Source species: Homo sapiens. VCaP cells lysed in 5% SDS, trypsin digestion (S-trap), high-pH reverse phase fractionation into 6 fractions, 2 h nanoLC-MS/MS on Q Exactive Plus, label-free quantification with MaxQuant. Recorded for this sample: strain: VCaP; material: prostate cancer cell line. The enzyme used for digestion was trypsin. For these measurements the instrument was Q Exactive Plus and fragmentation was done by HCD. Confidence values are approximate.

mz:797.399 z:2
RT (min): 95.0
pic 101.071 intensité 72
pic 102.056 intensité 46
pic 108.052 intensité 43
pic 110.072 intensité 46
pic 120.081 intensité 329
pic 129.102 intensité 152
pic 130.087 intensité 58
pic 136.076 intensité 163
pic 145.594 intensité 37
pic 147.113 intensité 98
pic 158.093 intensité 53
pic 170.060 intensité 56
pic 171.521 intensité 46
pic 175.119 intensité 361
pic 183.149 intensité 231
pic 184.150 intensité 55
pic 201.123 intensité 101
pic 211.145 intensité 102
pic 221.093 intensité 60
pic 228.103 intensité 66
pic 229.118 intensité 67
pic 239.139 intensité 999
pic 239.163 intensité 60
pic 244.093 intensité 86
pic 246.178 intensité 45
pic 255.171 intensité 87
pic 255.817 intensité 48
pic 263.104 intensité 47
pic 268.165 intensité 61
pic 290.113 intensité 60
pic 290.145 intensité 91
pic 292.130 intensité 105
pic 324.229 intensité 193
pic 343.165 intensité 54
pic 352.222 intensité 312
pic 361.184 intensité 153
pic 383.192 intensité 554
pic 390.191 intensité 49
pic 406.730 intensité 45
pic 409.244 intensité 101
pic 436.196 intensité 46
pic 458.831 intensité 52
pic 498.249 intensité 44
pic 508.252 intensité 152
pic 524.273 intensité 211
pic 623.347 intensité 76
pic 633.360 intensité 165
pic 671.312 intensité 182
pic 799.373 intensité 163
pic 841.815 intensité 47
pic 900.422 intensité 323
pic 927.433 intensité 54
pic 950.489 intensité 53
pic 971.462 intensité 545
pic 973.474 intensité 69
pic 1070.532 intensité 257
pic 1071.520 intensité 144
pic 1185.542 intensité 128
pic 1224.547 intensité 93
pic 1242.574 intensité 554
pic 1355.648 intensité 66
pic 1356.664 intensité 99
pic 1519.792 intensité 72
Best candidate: (fo)-LPIGDVATQYFADR
Confidence: probable
Next best: n/a
Mods: formylation on the N-terminus; Formula: C72H108N18O23; Explained intensity: 71%; Backbone bonds with an ion: 12 of 13; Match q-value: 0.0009; Precursor neutral mass: 1592.783 Da; Order not fixed by the main ion series: L1-P2
Ion assignments: 101.07 -> imm. Q; 120.08 -> imm. F; 136.08 -> imm. Y; 158.09 -> y1-NH3; 175.12 -> y1; 211.15 -> a2; 239.14 -> b2; 268.17 -> int(PIG); 290.15 -> y2; 292.13 -> int(QY); 324.23 -> a3; 352.22 -> b3; 361.18 -> y3; 383.19 -> int(PIGD); 409.24 -> b4; 508.25 -> y4; 524.27 -> b5; 623.35 -> b6; 671.31 -> y5; 799.37 -> y6; 900.42 -> y7; 971.46 -> y8; 1070.53 -> y9; 1185.54 -> y10; 1224.55 -> y11-H2O; 1242.57 -> y11; 1355.65 -> y12